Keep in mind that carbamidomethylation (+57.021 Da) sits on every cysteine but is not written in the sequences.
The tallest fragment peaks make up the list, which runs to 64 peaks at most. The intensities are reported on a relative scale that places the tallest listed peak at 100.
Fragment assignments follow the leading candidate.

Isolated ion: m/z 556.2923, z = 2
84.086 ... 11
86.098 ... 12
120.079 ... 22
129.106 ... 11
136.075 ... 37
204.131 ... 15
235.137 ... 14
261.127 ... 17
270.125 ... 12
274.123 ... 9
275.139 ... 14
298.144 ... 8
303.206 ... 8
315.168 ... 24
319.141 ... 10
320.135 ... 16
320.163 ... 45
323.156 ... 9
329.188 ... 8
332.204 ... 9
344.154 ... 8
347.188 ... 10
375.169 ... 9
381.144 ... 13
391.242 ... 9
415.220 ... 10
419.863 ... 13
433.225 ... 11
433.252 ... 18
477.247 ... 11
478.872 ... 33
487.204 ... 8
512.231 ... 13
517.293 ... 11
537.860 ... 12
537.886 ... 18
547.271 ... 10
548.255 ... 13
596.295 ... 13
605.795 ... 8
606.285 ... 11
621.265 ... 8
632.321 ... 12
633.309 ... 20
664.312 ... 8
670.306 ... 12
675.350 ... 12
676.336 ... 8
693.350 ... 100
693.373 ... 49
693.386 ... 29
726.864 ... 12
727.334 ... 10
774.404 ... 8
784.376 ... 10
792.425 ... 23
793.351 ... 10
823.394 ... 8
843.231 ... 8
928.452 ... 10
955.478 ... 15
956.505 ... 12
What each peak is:
* 204.131 = y2 +GK
* 596.295 = y5 +YTQ
* 693.350 = y6 +P
* 347.188 = y6++
* 792.425 = y7 +V
* 955.478 = y8 +Y
* 320.163 = b3 +GVY
* 315.168 = y3-NH3
* 415.220 = y4-H2O
* 675.350 = y6-H2O
* 676.336 = y6-NH3
* 774.404 = y7-H2O
* 136.075 = Imm-Y
Top hit: GVYVPYTQGK 0.99
Mods: none; Formula: C52H78N12O15; Calculated monoisotopic mass: 1110.5710 Da; Protein: Beta-secretase 1 (BACE1, P56817); Protein positions: 127-136; Protein's organism: Homo sapiens; Neutral mass: 1110.570 Da

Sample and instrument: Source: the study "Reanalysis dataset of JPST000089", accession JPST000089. Sample from Homo sapiens. Experimental condition: strain: TIG-120; material: dermal fibroblast cells. Enzyme: trypsin. Recorded on TripleTOF 5600.